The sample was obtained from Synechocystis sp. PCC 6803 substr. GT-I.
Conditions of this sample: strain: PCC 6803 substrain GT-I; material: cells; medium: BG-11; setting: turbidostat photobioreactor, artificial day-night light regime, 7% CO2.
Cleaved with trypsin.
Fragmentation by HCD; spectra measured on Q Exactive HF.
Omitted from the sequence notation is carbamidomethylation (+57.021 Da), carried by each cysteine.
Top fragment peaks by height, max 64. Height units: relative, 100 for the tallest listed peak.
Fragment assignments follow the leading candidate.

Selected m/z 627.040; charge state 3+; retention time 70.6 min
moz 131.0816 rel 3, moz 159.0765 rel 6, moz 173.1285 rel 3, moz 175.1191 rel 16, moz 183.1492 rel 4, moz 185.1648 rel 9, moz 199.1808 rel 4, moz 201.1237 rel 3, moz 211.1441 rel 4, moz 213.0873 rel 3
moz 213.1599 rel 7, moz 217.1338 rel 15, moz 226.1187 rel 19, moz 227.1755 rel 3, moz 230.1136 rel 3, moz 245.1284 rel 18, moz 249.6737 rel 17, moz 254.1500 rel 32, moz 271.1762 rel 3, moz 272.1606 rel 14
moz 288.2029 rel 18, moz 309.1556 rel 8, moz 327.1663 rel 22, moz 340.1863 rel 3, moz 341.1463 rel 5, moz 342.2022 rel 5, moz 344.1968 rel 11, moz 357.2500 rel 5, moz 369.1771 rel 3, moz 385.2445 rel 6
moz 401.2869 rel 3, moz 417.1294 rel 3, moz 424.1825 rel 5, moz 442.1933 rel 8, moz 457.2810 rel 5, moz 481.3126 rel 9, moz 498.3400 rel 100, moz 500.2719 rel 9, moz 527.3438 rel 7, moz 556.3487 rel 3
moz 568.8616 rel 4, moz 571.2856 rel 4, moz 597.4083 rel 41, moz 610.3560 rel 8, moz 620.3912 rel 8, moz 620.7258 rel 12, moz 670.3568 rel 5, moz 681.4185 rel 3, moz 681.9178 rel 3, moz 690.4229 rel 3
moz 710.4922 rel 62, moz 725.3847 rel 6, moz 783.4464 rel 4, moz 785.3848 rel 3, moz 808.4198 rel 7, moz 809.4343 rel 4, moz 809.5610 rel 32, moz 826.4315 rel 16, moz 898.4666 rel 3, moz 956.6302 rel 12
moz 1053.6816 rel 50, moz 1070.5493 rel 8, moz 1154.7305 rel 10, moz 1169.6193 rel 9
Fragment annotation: y_1+ 175.12; y_2+ 288.20; y_3+ 401.29; y_4+ 498.34; y_4++ 249.67; y_5+ 597.41; y_6+ 710.49; y_7+ 809.56; y_8+ 956.63; y_9+ 1053.68; y_9++ 527.34; y_10+ 1154.73; y_12++ 690.42; b_2+ 159.08; b_3+ 272.16; b_4+ 385.24; b_5+ 500.27; b_7+ 725.38; b_8+ 826.43; b_10+ 1070.55; b_11+ 1169.62; y_2-NH3+ 271.18; y_4-NH3+ 481.31; y_10-H2O++ 568.86; y_12-H2O++ 681.42; y_12-NH3++ 681.92; b_3-H2O+ 254.15; b_8-H2O+ 808.42; a_2+ 131.08; a_4+ 357.25; internal SL-CO 173.13; internal PI-CO 183.15; internal VI-CO 185.16; internal LI-CO 199.18; internal SL 201.12; internal PI 211.14; internal DP 213.09; internal VI 213.16; internal PF-CO 217.13; internal PQ 226.12; internal LI 227.18; internal QT 230.11; internal PF 245.13; internal PQT-H2O 309.16; internal PQT 327.17; internal DPQ 341.15; internal LID 342.20; internal PFV 344.20; internal DPQT 442.19; internal PFVI 457.28; internal PFVIV 556.35; internal PQTPF 571.29; internal PQTPFV 670.36
Top candidate: ASLIDPQTPFVIVPILR (confidence 0.99)
Modified residues: none | Share of listed intensity explained: 92% | Backbone bonds with an ion: 14 of 16 | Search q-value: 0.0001 | Organism: Synechocystis sp. | Order not fixed by the main ion series: A1-S2, P6-Q7